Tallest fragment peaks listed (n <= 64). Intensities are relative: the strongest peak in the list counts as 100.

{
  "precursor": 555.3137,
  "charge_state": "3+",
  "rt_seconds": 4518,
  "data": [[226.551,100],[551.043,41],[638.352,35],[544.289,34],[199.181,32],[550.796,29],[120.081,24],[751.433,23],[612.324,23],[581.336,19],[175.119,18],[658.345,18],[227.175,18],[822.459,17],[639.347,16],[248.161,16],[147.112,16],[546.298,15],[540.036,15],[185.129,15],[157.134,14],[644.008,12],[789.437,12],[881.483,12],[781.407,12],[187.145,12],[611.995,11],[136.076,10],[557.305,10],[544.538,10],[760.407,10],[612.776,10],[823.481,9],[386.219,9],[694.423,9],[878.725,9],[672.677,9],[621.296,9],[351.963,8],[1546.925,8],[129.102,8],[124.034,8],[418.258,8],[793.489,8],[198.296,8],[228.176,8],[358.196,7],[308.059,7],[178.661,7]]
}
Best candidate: LINDTTAIALGYGITK
Probability correct: 0.99
Mods: none
Calculated mass: 1662.9192 Da
Mass error: +0.0 ppm
Matched intensity: 26%
Precursor neutral mass: 1662.919 Da
Fragment matches:
  129.102 y1-H2O+
  136.076 Y immonium
  147.112 y1+
  199.181 a2+
  227.175 b2+
  248.161 y2+
  581.336 y5+
  638.352 y6+
  658.345 b6+
  751.433 y7+
  822.459 y8+

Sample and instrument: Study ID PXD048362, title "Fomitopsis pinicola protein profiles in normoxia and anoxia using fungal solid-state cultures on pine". The material is from Fomitopsis pinicola. The proteins were cleaved with trypsin. Data acquired on Orbitrap Exploris 480.